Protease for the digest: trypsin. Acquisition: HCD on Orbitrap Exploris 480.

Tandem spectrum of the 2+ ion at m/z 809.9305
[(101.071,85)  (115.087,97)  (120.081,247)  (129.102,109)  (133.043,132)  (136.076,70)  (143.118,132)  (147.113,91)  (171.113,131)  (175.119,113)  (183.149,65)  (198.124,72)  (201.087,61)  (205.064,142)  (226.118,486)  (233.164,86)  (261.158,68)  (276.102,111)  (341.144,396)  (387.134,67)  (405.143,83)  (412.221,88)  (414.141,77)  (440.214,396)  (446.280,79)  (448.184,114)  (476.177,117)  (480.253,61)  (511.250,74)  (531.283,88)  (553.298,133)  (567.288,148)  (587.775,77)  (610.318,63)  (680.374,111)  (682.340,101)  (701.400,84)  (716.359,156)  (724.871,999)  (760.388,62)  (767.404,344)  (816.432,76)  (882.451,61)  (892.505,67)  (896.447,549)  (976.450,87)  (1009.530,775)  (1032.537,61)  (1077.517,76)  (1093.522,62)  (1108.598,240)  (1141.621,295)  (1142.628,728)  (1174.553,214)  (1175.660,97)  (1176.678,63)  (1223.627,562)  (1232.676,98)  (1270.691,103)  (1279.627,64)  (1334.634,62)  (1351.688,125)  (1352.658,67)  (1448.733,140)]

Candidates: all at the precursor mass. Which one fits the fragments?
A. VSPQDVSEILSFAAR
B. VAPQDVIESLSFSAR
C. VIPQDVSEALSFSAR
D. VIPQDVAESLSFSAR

B - VAPQDVIESLSFSAR. Series b and y, matched ions: 3 for A, 16 for B, 6 for C and 8 for D.

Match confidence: 99%
Peak labels: 724.871 -> y13²⁺; 1009.530 -> y9; 1223.627 -> y11; 896.447 -> y8; 226.118 -> int PQ; 341.144 -> int PQD; 440.214 -> y8-NH3²⁺; 767.404 -> y7; 120.081 -> F immonium; 1108.598 -> y10; 716.359 -> y13-NH3²⁺; 567.288 -> y5; 1448.733 -> y13; 553.298 -> int PQDVI; 143.118 -> a2; 171.113 -> b2; 1351.688 -> y12; 175.119 -> y1; 680.374 -> y6; 682.340 -> int PQDVIE; 101.071 -> Q immonium; 511.250 -> b5; 198.124 -> int PQ-CO; 610.318 -> b6; 760.388 -> y14²⁺; 480.253 -> y4